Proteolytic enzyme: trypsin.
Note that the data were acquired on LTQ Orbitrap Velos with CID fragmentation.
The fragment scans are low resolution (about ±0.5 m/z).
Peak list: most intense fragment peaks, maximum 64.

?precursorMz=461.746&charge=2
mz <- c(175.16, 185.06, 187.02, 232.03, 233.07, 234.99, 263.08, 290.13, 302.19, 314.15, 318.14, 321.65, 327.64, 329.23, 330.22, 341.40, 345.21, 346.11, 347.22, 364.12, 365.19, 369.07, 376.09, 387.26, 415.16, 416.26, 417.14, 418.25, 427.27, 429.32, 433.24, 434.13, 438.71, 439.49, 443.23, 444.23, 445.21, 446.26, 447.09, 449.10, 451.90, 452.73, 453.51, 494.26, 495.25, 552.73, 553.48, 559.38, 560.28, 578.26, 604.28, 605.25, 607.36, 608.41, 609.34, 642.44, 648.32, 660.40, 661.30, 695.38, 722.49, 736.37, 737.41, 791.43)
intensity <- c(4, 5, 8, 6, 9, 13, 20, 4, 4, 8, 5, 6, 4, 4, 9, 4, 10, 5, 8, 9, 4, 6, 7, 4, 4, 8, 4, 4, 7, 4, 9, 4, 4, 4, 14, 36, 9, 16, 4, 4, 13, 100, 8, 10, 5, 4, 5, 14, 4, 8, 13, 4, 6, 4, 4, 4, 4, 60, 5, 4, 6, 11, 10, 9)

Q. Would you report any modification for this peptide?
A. No, nothing to report.

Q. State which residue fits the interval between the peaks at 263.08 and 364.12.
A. Difference 101.04, in line with threonine (T) (residue mass 101.05).

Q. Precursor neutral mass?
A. The value is 921.477 Da, the product of (m/z − 1.00728) and 2.

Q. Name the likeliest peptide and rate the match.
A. {"MMTITGLR": "confident"}

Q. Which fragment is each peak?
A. y(1) 175.16; y(3) 345.21; y(4) 446.26; y(5) 559.38; y(6) 660.40; y(7) 791.43; b(2) 263.08; b(3) 364.12; b(5) 578.26; y(4)-17 429.32; y(6)-18 642.44; a(2) 234.99; precursor-18^2+ 452.73; y(4) M+1 447.09; y(6) M+1 661.30

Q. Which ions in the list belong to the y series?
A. y1, y3, y4, y5, y6 and y7.

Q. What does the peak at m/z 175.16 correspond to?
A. The ion at m/z 175.16 is y(1), corresponding to the last residue (R), charge 1+.

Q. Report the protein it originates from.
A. Glutamine--tRNA ligase (glnS, Q1D9U0), residues 293 to 300.